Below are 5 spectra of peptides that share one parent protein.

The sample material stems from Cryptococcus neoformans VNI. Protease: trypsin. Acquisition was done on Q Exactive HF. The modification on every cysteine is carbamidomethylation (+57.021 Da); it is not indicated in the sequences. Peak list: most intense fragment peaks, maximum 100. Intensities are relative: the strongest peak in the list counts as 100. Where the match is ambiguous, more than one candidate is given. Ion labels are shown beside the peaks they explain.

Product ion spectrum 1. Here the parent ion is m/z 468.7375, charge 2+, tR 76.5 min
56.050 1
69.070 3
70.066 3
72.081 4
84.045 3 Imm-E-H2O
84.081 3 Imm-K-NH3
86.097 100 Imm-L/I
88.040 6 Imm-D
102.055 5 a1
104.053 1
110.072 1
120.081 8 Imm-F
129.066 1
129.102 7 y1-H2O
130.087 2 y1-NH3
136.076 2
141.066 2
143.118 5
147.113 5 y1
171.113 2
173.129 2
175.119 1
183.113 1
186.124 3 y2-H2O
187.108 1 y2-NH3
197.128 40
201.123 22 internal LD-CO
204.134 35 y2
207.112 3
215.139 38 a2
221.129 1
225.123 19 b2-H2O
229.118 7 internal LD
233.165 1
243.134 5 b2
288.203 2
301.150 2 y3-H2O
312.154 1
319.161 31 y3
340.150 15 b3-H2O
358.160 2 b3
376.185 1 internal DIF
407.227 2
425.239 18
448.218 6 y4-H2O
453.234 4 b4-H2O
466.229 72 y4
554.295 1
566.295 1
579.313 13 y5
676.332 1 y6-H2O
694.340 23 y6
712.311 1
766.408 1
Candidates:
1. ELDIFDGK (firm)

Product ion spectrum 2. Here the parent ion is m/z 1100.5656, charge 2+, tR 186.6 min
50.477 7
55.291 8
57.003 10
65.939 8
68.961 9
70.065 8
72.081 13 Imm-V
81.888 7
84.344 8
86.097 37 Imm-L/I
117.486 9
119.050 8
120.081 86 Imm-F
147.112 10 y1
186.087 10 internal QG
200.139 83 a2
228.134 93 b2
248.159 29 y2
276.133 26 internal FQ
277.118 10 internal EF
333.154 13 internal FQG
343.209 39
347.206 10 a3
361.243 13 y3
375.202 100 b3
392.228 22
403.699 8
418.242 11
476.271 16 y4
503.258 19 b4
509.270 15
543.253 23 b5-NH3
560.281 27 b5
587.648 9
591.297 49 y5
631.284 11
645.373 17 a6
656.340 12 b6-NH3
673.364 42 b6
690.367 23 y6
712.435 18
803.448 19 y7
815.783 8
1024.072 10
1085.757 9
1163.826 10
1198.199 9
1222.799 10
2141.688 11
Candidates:
1. NLFQGLGEFEYVLVDDITK (firm)

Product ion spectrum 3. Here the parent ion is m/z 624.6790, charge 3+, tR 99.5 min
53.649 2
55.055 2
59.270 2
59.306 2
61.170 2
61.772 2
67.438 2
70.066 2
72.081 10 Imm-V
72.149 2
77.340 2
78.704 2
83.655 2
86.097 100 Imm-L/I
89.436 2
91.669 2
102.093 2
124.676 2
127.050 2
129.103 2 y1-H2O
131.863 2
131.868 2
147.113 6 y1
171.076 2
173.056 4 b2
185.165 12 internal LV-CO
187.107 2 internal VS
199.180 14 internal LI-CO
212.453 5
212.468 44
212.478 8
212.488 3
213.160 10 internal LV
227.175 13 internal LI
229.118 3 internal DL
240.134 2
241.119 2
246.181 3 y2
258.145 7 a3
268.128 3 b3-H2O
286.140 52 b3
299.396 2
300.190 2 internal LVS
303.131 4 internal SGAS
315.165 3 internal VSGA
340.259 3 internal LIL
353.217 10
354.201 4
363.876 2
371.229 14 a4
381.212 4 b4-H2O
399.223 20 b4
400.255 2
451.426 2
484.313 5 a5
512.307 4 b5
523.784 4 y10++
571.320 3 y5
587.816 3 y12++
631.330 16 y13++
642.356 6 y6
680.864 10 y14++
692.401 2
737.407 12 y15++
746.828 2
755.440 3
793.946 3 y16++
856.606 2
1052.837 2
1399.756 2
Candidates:
1. GDLILVSGASGFIASHTVK (firm)

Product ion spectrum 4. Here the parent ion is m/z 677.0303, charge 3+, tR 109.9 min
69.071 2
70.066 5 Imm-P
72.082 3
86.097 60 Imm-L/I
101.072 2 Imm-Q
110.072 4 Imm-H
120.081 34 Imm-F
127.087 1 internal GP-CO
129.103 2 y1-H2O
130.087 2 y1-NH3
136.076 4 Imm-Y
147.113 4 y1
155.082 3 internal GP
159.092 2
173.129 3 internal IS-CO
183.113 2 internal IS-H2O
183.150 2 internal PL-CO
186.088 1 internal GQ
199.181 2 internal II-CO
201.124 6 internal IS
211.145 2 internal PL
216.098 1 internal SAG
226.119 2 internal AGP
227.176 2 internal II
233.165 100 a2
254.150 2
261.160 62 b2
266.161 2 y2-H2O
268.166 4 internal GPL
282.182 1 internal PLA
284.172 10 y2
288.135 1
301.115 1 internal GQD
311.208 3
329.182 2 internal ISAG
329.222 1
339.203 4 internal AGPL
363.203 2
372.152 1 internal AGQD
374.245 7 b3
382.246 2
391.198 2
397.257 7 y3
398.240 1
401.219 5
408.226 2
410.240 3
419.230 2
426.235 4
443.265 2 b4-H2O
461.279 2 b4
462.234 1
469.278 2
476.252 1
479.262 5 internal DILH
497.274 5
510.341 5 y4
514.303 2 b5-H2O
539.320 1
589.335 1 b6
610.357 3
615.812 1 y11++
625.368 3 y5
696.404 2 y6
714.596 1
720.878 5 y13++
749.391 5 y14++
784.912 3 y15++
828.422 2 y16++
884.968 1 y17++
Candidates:
1. FIISAGPLAGQDYADILHK (firm)

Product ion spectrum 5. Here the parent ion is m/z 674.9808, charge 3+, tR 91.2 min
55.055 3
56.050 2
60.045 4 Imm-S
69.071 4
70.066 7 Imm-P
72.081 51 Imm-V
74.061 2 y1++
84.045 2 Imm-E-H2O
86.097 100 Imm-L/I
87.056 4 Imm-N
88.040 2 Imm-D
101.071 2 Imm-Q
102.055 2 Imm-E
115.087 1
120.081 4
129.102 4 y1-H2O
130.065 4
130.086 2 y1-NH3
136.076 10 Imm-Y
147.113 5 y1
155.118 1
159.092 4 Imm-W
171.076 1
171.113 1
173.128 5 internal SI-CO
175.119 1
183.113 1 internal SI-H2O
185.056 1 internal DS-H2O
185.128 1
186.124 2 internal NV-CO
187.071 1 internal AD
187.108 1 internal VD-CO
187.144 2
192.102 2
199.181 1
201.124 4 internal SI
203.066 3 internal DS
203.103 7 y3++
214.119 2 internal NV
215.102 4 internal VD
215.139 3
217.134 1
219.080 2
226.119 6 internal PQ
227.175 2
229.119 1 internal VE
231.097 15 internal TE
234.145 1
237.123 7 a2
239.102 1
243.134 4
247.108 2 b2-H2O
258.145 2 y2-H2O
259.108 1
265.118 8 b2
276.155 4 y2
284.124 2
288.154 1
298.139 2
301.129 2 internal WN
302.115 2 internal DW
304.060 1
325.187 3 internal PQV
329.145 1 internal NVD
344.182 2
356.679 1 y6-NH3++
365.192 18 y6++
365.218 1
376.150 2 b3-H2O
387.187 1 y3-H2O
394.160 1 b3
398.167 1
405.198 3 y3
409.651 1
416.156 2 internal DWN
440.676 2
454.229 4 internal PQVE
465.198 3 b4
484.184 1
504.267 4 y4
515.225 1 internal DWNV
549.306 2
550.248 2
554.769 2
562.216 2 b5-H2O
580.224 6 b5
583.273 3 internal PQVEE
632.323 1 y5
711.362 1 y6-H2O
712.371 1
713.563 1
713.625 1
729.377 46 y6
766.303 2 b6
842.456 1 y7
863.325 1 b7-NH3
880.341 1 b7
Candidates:
1. YTEADWNVDSIPQVEEK (firm)

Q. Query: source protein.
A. D-lactaldehyde dehydrogenase (CNAG_02182, J9VN11).

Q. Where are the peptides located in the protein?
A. GDLILVSGASGFIASHTVK (7-25), NLFQGLGEFEYVLVDDITK (49-67), YTEADWNVDSIPQVEEK (145-161), FIISAGPLAGQDYADILHK (268-286), ELDIFDGK (308-315).

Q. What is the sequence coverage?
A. Coverage = 82/346 residues = 24%.